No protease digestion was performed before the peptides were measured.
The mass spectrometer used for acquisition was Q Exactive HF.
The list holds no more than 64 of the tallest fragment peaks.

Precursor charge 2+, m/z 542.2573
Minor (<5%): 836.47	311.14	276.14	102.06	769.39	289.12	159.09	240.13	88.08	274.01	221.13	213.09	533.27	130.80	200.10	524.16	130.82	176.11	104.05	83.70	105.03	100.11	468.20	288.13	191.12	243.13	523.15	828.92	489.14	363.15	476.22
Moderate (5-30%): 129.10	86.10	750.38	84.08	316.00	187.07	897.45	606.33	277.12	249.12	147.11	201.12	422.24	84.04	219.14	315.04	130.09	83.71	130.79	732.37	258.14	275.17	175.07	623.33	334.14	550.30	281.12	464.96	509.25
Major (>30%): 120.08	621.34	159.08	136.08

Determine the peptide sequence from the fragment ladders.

Precursor (2+) at m/z 542.2573: neutral mass 1082.500 Da.

y ions, from the C-terminus, starting at water plus a proton (19.018):
y1 147.11: +128.09 = K
y2 275.17: +128.06 = Q
y3 422.24: +147.07 = F
y4 550.30: +128.06 = Q
y5 621.34: +71.04 = A
y6 750.38: +129.04 = E
y7 897.45: +147.07 = F
Delta mass, final y ion to intact peptide (MH+): 186.06 = a gap consistent with A + D, or E + G

b ions in order from the N-terminus, measured from a proton (1.007):
b(n) 187.07: +186.06 = a gap consistent with W, or A + D, or E + G
b(n) 334.14: +147.07 = F

These singly charged ions give only part of the sequence: (186.06 Da)FEAQFQK.

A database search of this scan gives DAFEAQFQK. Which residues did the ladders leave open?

- DA: calculated 186.064, observed 186.06
Peptide mass: 1082.503 Da (calculated).

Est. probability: 99%
Annotation: {"imm. F": 120.08, "y5": 621.34, "a2": 159.08, "y1-18": 129.10, "y6": 750.38, "imm. K-17": 84.08, "b2": 187.07, "y7": 897.45, "int FE": 277.12, "int FE-28": 249.12, "y1": 147.11, "y3": 422.24, "imm. E-18": 84.04, "y1-17": 130.09, "y6-18": 732.37, "y2-17": 258.14, "y2": 275.17, "b3": 334.14, "y4": 550.30, "int QF": 276.14, "imm. E": 102.06, "y4-17": 533.27, "int AQ": 200.10, "int FEAQ": 476.22}